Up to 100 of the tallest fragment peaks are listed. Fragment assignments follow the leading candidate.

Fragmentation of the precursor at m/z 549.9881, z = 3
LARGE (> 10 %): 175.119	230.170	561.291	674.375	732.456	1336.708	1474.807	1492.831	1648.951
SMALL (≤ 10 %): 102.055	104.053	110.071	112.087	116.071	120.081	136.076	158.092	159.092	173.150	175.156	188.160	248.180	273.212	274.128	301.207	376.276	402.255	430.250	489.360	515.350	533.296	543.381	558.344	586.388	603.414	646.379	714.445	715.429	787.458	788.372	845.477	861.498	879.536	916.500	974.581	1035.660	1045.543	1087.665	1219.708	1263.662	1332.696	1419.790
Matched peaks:
m/z 230.17: tag ion
m/z 674.38: b4
m/z 561.29: b3
m/z 175.12: y1
m/z 732.46: y4
m/z 603.41: y3
m/z 430.25: b2
m/z 787.46: b5
m/z 861.50: y5
m/z 916.50: b6
m/z 102.06: immonium E
m/z 974.58: y6
m/z 1087.67: y7
m/z 301.21: b1
m/z 515.35: y2-NH3
m/z 273.21: a1
m/z 112.09: immonium R-NH3
m/z 586.39: y3-NH3
m/z 1045.54: b7
m/z 104.05: immonium M
m/z 158.09: y1-NH3
m/z 402.26: a2
m/z 646.38: a4
m/z 715.43: y4-NH3
m/z 714.45: y4-H2O
m/z 558.34: int. EAK[TMT6plex]
m/z 533.30: a3
Candidate sequences:
#1 [TMT6plex]-AEMLLEEAK[TMT6plex]R: almost certain
PTMs: a TMT 6/10/11-plex tag on the N-terminus and a TMT 6/10/11-plex tag on K9 | Elemental formula: C66[13C]8H128N16[15N]2O21S | Calculated mass: 1646.9431 Da | Protein: Laminin subunit beta-1 (LAMB1, P07942) | Residues: 1571-1580 | Order taken from the database: A8-K9

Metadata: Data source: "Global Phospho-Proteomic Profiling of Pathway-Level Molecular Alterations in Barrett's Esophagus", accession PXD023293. The sample was sourced from Homo sapiens. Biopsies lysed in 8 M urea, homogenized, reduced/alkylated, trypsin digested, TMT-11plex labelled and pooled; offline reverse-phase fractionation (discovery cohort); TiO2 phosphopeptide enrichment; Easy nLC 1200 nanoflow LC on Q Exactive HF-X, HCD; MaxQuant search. Sample details: material: esophageal biopsy; multiplexed: Barrett's esophagus, paired adjacent normal and non-Barrett's control biopsies. The proteins had been digested by trypsin. The spectra were recorded on Q Exactive HF-X. The software merged each recognised isotope cluster into one peak at charge 1.